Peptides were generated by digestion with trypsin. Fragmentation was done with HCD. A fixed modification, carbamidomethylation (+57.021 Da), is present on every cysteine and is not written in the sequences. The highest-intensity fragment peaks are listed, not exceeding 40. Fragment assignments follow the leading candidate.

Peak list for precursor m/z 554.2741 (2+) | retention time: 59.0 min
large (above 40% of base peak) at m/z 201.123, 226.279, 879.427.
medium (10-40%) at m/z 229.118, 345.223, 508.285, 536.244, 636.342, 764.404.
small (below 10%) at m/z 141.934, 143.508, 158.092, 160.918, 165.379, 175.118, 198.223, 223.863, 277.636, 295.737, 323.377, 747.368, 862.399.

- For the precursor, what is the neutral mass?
  Result 1106.534 Da; calc: (m/z − 1.00728) × 2.

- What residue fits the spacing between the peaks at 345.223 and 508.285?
  The difference is 163.062, which corresponds to tyrosine (Y), residue mass 163.063.

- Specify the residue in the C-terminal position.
  Arginine, symbol R.

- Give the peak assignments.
  175.12 [y1+] | 345.22 [y3+] | 508.29 [y4+] | 636.34 [y5+] | 764.40 [y6+] | 879.43 [y7+] | 229.12 [b2+] | 158.09 [y1-NH3+] | 747.37 [y6-NH3+] | 862.40 [y7-NH3+] | 201.12 [a2+]

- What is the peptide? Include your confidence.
  DIDQQYGLR [0.99]

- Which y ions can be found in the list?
  y1, y3, y4, y5, y6 and y7.